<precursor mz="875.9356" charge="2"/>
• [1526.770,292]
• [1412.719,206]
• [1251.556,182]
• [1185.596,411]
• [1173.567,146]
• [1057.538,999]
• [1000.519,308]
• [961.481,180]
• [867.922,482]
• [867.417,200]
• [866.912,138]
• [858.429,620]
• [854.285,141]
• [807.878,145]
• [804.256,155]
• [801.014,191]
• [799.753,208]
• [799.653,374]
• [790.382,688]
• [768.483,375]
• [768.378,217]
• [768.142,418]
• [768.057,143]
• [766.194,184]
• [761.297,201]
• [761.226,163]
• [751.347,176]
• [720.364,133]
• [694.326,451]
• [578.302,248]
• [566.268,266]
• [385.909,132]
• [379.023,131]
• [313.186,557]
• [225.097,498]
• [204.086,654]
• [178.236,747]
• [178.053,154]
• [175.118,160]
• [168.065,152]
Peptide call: SHNNLQGPIPDNAAFR
ID confidence: confident, 99%
Also possible: nothing close
Chemical formula: C75H115N25O24; Monoisotopic mass: 1749.8547 Da; Precursor error: +1.1 ppm; Bond coverage: 8 of 15; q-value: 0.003; Residues whose order the peaks leave open: S1-H2, N4-L5, P8-I9, P10-D11, N12-F15
Fragment annotation:
* 175.118 = y1
* 578.302 = y5
* 790.382 = y7
* 1000.519 = y9
* 1057.538 = y10
* 1185.596 = y11
* 1412.719 = y13
* 1526.770 = y14
* 225.097 = b2
* 566.268 = b5
* 694.326 = b6
* 751.347 = b7
* 961.481 = b9
* 1173.567 = b11
* 867.417 = parent-NH3++

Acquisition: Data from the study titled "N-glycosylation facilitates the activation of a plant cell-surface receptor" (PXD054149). Organism of origin: Arabidopsis thaliana. Conditions of this sample: material: seedlings, MIK2-HA gel band; genotype: 35S::MIK2-HA overexpression; time: 2 weeks; medium: 1/2 MS plates; extract: anti-HA immunoprecipitation, in-gel trypsin digest. The digest was prepared with trypsin. How were the spectra acquired? On Orbitrap Fusion Lumos, using HCD.